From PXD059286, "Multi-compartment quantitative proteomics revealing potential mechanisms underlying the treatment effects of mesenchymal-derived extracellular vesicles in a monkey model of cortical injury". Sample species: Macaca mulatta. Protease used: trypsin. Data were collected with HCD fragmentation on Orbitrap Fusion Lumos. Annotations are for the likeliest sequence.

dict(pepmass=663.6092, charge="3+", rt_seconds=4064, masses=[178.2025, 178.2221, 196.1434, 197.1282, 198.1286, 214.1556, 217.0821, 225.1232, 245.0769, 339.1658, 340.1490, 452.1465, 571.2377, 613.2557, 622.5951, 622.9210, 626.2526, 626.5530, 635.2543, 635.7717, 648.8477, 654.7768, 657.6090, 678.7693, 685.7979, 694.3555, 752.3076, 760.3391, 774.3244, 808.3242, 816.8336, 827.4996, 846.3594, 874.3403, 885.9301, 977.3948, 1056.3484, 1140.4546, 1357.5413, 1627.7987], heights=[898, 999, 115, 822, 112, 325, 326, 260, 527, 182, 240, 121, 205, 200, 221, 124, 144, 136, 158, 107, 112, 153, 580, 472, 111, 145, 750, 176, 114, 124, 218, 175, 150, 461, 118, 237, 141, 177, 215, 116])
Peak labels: 214.1556: a2, 217.0821: y2-18, 225.1232: b2-17, 245.0769: int. DE, 339.1658: b3-18, 340.1490: b3-17, 452.1465: y4, 626.2526: y10-18^2, 635.2543: y10^2, 657.6090: prec-18^3, 678.7693: y11^2, 752.3076: y12^2, 760.3391: b12-18^2, 808.3242: y13-17^2, 816.8336: y13^2, 846.3594: y7, 874.3403: y14^2, 977.3948: y8, 1140.4546: y9
Likeliest peptide: QLDEFSEYMRTHGC[Carbamidomethyl]ES (prob. 99%)
PTMs: carbamidomethylation on C14; Matched intensity: 51%; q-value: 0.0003; Order not shown by the fragments: Q1-L2, R10-H12, G13-S16